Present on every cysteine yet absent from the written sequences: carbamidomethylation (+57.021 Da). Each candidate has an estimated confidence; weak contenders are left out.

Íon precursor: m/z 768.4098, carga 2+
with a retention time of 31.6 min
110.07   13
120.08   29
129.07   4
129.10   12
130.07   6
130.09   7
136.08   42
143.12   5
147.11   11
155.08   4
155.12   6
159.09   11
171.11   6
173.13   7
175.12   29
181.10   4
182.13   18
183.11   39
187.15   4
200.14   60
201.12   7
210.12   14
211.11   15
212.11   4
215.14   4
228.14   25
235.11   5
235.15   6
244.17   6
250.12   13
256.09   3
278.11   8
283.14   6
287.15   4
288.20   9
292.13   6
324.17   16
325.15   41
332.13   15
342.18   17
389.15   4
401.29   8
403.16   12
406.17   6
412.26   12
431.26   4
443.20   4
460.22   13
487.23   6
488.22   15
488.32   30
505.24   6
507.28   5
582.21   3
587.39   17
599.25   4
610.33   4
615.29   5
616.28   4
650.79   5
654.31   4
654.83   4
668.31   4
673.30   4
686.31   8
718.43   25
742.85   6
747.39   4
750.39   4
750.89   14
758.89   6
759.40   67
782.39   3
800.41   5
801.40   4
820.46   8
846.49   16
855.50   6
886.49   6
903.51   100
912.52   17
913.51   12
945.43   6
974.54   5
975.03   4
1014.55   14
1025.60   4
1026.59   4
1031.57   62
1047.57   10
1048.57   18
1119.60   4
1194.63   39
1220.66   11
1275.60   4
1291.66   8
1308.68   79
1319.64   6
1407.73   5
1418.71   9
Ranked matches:
1. QVNYQGQMVSLIR: 0.99
Mass error: +8.1 ppm
Cleavages seen: 11 of 12
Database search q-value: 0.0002
Protein: Calpain-1 catalytic subunit (CAPN1, A0A9L0T9Z7)
Protein positions: 295-307
Protein's organism: Equus caballus
Order not fixed by the main ion series: Q1-V2
Marked peaks: imm(Y) at 136.08 | internal SL-CO at 173.13 | y1 at 175.12 | internal SL-H2O at 183.11 | a2 at 200.14 | internal SL at 201.12 | b2-H2O at 210.12 | b2-NH3 at 211.11 | b2 at 228.14 | internal NY-CO at 250.12 | internal NY at 278.11 | y2 at 288.20 | internal YQ at 292.13 | b3-H2O at 324.17 | b3-NH3 at 325.15 | b3 at 342.18 | y3 at 401.29 | internal NYQ at 406.17 | b4-H2O at 487.23 | b4-NH3 at 488.22 | y4 at 488.32 | b4 at 505.24 | y9-H2O++ at 507.28 | y5 at 587.39 | b5-H2O at 615.29 | b5-NH3 at 616.28 | b6-NH3 at 673.30 | y6 at 718.43 | p-H2O++ at 759.40 | y7 at 846.49 | y8 at 903.51 | y9-NH3 at 1014.55 | y9 at 1031.57 | y10 at 1194.63 | y11 at 1308.68

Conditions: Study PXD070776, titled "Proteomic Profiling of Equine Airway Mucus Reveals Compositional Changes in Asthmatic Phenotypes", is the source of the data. Derived from Equus caballus. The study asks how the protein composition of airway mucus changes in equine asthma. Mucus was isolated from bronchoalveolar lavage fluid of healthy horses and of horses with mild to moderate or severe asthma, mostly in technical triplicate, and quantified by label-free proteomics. Conditions of this sample: material: airway mucus from bronchoalveolar lavage fluid; extract: Alcian Blue precipitated mucus pellet, FASP tryptic digest. The proteins had been digested by trypsin. MS/MS on Q Exactive HF, fragmentation by HCD.